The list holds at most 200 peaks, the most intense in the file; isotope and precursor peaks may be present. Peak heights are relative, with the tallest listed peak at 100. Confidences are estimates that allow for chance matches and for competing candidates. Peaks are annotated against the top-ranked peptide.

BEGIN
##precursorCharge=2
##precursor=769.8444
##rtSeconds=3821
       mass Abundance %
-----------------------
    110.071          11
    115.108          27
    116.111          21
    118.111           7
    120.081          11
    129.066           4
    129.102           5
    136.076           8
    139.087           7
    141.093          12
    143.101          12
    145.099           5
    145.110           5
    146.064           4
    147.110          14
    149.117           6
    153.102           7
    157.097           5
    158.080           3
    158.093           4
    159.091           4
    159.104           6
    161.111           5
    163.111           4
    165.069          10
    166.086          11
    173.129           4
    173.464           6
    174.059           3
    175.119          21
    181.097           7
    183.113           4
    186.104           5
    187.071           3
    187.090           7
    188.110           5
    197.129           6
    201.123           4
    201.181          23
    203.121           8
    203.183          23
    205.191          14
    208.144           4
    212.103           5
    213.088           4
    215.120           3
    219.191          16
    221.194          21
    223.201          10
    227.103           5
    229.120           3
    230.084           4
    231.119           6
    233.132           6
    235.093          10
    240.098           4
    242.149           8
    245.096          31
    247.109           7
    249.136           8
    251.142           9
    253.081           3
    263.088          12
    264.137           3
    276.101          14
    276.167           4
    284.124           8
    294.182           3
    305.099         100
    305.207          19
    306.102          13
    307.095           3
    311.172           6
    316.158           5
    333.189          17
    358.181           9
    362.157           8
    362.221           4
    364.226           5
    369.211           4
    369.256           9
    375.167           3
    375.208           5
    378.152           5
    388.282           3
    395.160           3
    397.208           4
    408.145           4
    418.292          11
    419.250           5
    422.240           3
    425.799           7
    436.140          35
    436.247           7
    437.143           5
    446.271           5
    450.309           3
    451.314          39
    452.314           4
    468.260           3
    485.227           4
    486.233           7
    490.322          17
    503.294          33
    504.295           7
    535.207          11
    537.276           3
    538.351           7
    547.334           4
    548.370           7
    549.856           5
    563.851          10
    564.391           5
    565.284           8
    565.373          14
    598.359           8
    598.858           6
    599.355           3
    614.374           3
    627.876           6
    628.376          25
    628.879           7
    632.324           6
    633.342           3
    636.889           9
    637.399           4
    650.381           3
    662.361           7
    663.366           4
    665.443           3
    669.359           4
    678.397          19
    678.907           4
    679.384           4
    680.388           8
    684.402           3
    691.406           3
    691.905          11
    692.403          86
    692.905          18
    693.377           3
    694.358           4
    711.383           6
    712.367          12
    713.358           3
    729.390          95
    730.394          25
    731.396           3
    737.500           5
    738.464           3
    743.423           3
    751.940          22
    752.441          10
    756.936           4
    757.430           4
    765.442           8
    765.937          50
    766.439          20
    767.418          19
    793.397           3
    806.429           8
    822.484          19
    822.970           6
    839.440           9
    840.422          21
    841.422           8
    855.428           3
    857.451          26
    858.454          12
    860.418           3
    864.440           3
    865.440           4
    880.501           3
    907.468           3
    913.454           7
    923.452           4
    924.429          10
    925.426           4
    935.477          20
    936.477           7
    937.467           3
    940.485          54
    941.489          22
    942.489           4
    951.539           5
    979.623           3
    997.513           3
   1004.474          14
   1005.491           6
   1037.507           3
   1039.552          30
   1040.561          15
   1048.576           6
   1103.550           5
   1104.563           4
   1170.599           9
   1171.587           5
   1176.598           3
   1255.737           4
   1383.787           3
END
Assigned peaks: 175.12 = y1, 276.17 = y2, 333.19 = y3, 446.27 = y4, 503.29 = y5, 729.39 = y7, 857.45 = y8, 1004.47 = y9, 1103.55 = y10, 174.06 = b1, 305.10 = b2, 436.14 = b3, 535.21 = b4, 158.09 = y1-NH3, 316.16 = y3-NH3, 711.38 = y7-H2O, 712.37 = y7-NH3, 839.44 = y8-H2O, 840.42 = y8-NH3, 940.49 = y9-CH4SO, 1039.55 = y10-CH4SO, 1170.60 = y11-CH4SO, 146.06 = a1, 408.15 = a3, 284.12 = internal PEG, 362.16 = internal MMV, 375.17 = internal VM[+15.9949]Q, 378.15 = internal MVM[+15.9949], 397.21 = internal PEGL, 115.11 = tag reporter, 116.11 = tag reporter, 118.11 = tag reporter, 306.10 = b2 13C, 437.14 = b3 13C, 504.30 = y5 13C, 730.39 = y7 13C, 731.40 = y7 13C2, 841.42 = y8-NH3 13C, 858.45 = y8 13C, 941.49 = y9-CH4SO 13C, 942.49 = y9-CH4SO 13C2, 1040.56 = y10-CH4SO 13C, 1104.56 = y10 13C
First choice: [+42.0106]-MMMVM[+15.9949]QPEGLGTR
Probability: 99%
PTMs: acetylation on the N-terminus and oxidation on M5
Formula: C62H107N17O20S4
Matched intensity: 36%
Order not fixed by the main ion series: P7-E8

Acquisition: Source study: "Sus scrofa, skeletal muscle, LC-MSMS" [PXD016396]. The sample is from Sus scrofa domesticus. The sample: run type: fraction series; strain: Duroc x Landrace x Large White crossbred; material: longissimus dorsi skeletal muscle; multiplexed diets: control (1.31% lysine), lysine deficiency (0.83% lysine), lysine rescue, pooled reference; fraction: 8. The protein sample was treated with trypsin for digestion. Acquired on Orbitrap Fusion with HCD.